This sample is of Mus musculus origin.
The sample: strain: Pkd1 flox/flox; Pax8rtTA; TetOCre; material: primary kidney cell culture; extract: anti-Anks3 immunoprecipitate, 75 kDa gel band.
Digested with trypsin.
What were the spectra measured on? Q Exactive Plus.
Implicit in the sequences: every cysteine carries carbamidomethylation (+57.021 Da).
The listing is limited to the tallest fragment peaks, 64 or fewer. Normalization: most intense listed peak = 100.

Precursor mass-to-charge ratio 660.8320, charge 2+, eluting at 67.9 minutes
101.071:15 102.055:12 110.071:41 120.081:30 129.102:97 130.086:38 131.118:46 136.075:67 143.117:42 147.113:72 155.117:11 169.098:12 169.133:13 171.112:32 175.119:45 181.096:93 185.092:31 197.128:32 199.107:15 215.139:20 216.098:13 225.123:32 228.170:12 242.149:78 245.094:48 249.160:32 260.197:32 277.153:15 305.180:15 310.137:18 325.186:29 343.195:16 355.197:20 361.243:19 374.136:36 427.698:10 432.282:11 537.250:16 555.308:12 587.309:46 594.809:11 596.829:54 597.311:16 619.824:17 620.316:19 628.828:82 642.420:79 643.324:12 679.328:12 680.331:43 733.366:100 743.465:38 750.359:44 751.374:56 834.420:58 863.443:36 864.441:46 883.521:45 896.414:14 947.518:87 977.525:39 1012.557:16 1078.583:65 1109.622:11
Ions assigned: {"y1 +K": 147.113, "y2 +L": 260.197, "y3 +T": 361.243, "y4 +A": 432.282, "y6 +PL": 642.420, "y7 +T": 743.465, "y9 +GM[+15.9949]": 947.518, "y11^2 +PE": 587.309, "b2 +M[+15.9949]P": 245.094, "b3 +E": 374.136, "y1-18": 129.102, "y1-17": 130.086, "y9-64": 883.521, "y11-64": 1109.622, "b2-64": 181.096, "b3-64": 310.137, "b9-64": 896.414, "parent-64^2": 628.828, "imm. E": 102.055}
Best match: M[+15.9949]PEGM[+15.9949]TPLATLK
Confidence in the match: firm, 99%
Elemental formula: C56H97N13O19S2; Theoretical neutral mass: 1319.6465 Da; Explained intensity: 39%; Backbone bonds with an ion: 9 of 11; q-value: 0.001; Source protein: Rhophilin-2 (Rhpn2, Q8BWR8); Location: 389-400; Species: Mus musculus; Order taken from the database: G4-M5, P7-L8
Looks chimeric with: LQTLLASSEATGK [z=2] - b2 242.149, y3 305.180, b3 343.195, y7 679.328, y8 750.359, y9 863.443